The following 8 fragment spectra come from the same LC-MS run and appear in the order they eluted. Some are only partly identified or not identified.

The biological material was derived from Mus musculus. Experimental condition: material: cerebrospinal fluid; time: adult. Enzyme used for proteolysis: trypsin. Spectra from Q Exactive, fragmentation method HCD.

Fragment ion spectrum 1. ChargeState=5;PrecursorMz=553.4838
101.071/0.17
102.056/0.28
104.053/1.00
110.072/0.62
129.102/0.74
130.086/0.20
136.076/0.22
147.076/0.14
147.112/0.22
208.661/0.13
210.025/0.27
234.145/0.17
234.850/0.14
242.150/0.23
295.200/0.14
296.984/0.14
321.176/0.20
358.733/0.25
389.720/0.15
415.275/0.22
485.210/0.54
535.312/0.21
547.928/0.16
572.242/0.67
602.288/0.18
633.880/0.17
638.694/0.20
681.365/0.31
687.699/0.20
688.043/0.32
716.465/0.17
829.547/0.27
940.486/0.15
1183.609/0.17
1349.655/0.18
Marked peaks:
| m/z | ion |
|---|---|
| 147.076 | y1 +Q |
| 485.210 | y4 +SNH |
| 572.242 | y5 +S |
| 716.465 | b6 |
| 358.733 | b6^2 |
| 829.547 | b7 +L |
| 415.275 | b7^2 |
| 633.880 | b11^2 |
| 101.071 | immonium Q |
| 102.056 | immonium E |
| 104.053 | immonium M |
| 110.072 | immonium H |
Call: HRPLIVLPPKDPAHGGASSEMSSNHQ isolated at M+1
Confidence: 60%
Other possibilities: none

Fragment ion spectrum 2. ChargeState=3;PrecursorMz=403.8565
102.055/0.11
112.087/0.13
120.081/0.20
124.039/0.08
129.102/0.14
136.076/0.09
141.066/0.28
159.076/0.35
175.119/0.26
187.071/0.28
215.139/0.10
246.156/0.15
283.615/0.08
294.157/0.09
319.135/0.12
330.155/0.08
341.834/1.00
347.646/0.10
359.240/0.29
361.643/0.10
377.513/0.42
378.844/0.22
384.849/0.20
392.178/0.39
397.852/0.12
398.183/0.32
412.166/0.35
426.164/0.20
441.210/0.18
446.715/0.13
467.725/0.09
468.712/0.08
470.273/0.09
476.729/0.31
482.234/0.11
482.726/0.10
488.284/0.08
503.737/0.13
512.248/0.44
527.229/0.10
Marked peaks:
| m/z | ion |
|---|---|
| 175.119 | y1 +R |
| 246.156 | y2 +A |
| 359.240 | y3 +L |
| 441.210 | y8^2 |
| 476.729 | y9^2 +A |
| 512.248 | y10^2 +A |
| 341.834 | y10^3 |
| 384.849 | y11^3 +E |
| 187.071 | b2 +GE |
| 319.135 | y5-17^2 |
| 467.725 | y9-18^2 |
| 503.737 | y10-17^2 |
| 159.076 | a2 |
| 397.852 | prec-18^3 |
| 398.183 | prec-17^3 |
| 102.055 | immonium E |
| 112.087 | immonium R-17 |
Call: GEAAGAVQELAR, carrying a calcium ion in place of two protons (+37.947 Da) at an undetermined site
Confidence: 90%
Other possibilities: none

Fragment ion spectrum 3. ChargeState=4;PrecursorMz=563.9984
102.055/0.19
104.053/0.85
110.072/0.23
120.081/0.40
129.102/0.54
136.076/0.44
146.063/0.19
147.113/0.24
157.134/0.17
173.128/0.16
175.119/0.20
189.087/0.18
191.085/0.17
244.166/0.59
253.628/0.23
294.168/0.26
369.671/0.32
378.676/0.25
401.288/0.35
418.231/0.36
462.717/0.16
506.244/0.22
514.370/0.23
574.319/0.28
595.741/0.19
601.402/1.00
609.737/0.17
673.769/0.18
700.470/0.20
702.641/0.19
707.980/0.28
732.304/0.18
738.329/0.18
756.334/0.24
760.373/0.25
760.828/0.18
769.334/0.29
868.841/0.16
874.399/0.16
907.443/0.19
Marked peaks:
| m/z | ion |
|---|---|
| 147.113 | y1 +K |
| 244.166 | y2 +P |
| 418.231 | y4 +SS |
| 574.319 | y6 +GV |
| 760.373 | y8 +GE |
| 907.443 | y9 +F |
| 769.334 | y14^2 |
| 874.399 | y16^2 +PL |
| 707.980 | y20^3 |
| 609.737 | b11^2 |
| 673.769 | b12^2 +Q |
| 868.841 | b16^2 |
| 129.102 | y1-18 |
| 760.828 | y14-17^2 |
| 191.085 | a2 |
| 102.055 | immonium E |
| 104.053 | immonium M |
| 110.072 | immonium H |
| 120.081 | immonium F |
Call: MSESAPLPETHQFGEGVSSPK + a calcium ion in place of two protons (+37.947 Da) (site open)
Confidence: 90%
Other possibilities: none

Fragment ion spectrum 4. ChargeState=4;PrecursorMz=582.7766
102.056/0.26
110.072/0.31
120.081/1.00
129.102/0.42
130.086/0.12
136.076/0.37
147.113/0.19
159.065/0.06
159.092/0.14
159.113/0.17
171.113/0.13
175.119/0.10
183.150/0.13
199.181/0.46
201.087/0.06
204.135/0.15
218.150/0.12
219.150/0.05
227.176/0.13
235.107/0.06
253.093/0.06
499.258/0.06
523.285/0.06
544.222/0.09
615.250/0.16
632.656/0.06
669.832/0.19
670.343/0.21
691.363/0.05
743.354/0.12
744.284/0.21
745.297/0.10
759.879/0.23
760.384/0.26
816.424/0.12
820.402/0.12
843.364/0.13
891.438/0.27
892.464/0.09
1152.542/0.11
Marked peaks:
| m/z | ion |
|---|---|
| 147.113 | y1 +K |
| 691.363 | y6 |
| 820.402 | y7 +E |
| 891.438 | y8 +A |
| 1152.542 | y10 +NF |
| 669.832 | y12^2 +SV |
| 743.354 | y13^2 +F |
| 253.093 | b2 +N(deam)H |
| 544.222 | b4 +YQ |
| 615.250 | b5 +A |
| 744.284 | b6 +E |
| 843.364 | b7 +V |
| 129.102 | y1-18 |
| 130.086 | y1-17 |
| 201.087 | internal AE |
| 235.107 | internal FS |
| 102.056 | immonium E |
| 110.072 | immonium H |
| 120.081 | immonium F |
| 136.076 | immonium Y |
Call: N(deam)HYQAEVFSVNFAESEEAKK
Confidence: 98%
Other possibilities: none

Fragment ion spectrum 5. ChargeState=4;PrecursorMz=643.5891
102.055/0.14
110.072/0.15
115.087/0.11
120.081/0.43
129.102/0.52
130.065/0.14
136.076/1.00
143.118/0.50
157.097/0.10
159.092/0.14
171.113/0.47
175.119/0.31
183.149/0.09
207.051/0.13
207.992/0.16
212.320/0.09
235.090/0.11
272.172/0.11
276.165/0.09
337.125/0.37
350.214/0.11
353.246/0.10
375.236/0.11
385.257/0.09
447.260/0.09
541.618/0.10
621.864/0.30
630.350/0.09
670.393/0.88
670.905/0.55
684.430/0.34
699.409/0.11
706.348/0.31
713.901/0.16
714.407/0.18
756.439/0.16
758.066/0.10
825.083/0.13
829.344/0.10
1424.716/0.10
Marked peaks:
| m/z | ion |
|---|---|
| 175.119 | y1 +R |
| 385.257 | y3 +PI |
| 684.430 | y6 +VSI |
| 621.864 | y11^2 |
| 670.393 | y12^2 +P |
| 447.260 | y12^3 |
| 713.901 | y13^2 +S |
| 171.113 | b2 +VA |
| 143.118 | a2 |
| 102.055 | immonium E |
| 110.072 | immonium H |
| 120.081 | immonium F |
| 136.076 | immonium Y |
| 714.407 | y13^2 isotope |
Call: VAELEHGSSAYSPPDAFKVSIPIR isolated at M+1
Confidence: 90%
Other possibilities: none

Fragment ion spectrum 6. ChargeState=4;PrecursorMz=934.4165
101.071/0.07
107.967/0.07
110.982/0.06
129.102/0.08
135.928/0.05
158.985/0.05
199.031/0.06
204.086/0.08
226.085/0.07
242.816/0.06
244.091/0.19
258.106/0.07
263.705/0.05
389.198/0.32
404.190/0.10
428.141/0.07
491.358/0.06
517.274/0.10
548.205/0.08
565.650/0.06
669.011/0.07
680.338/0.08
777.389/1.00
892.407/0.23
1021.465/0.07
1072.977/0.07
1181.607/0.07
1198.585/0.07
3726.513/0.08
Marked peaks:
| m/z | ion |
|---|---|
| 404.190 | y3 +NDR |
| 517.274 | y4 +L |
| 680.338 | y5 +Y |
| 777.389 | y6 +P |
| 389.198 | y6^2 |
| 1021.465 | y8 +ED |
| 244.091 | b2 +EN |
| 226.085 | b2-18 |
| 428.141 | b4-18 |
| 258.106 | internal QE |
| 101.071 | immonium Q |
Call: ENSDFVQGNGADLQDPAKIPDEEDQEDPYLNDR isolated at M+1
Confidence: 50%
Other possibilities: ENSDFVQGN(deam)GADLQDPAKIPDEEDQEDPYLNDR (5%)

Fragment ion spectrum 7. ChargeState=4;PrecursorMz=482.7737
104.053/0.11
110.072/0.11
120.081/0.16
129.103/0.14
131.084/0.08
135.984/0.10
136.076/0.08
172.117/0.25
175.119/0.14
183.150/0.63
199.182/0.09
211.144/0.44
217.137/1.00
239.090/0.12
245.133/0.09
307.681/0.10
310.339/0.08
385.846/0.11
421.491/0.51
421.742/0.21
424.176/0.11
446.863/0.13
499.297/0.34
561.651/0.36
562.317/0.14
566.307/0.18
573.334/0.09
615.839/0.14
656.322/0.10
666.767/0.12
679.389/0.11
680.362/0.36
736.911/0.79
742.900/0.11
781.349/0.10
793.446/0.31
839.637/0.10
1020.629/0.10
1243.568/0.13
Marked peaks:
| m/z | ion |
|---|---|
| 175.119 | y1 +R |
| 566.307 | y9^2 |
| 615.839 | y10^2 +V |
| 680.362 | y11^2 +E |
| 736.911 | y12^2 +L |
| 793.446 | y13^2 +L |
| 561.651 | y14^3 +P |
| 421.491 | y14^4 |
| 245.133 | b2 +ML |
| 679.389 | b6-18 |
| 217.137 | a2 |
| 183.150 | internal LP-28 |
| 211.144 | internal LP |
| 104.053 | immonium M |
| 421.742 | y14^4 isotope |
Call: MLPLLEVAEKERETLR isolated at M+1
Confidence: 90%
Other possibilities: none

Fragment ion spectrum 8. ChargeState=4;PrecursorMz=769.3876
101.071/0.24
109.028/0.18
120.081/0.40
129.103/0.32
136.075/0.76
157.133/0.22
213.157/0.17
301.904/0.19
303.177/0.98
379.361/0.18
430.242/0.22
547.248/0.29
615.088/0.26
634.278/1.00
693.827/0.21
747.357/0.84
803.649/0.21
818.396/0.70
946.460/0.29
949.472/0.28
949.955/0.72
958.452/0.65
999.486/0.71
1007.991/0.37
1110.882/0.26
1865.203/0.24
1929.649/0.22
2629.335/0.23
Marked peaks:
| m/z | ion |
|---|---|
| 303.177 | y2 +QR |
| 547.248 | y4 +ED |
| 634.278 | y5 +S |
| 747.357 | y6 +L |
| 818.396 | y7 +A |
| 946.460 | y8 +Q |
| 958.452 | b19^2 |
| 1007.991 | b20^2 +V |
| 949.472 | b19-18^2 |
| 949.955 | b19-17^2 |
| 999.486 | b20-17^2 |
| 213.157 | internal VL |
| 101.071 | immonium Q |
| 120.081 | immonium F |
Call: DAIDETKIALMGHSFGGATVLQALSEDQR isolated at M+1
Confidence: 90%
Other possibilities: none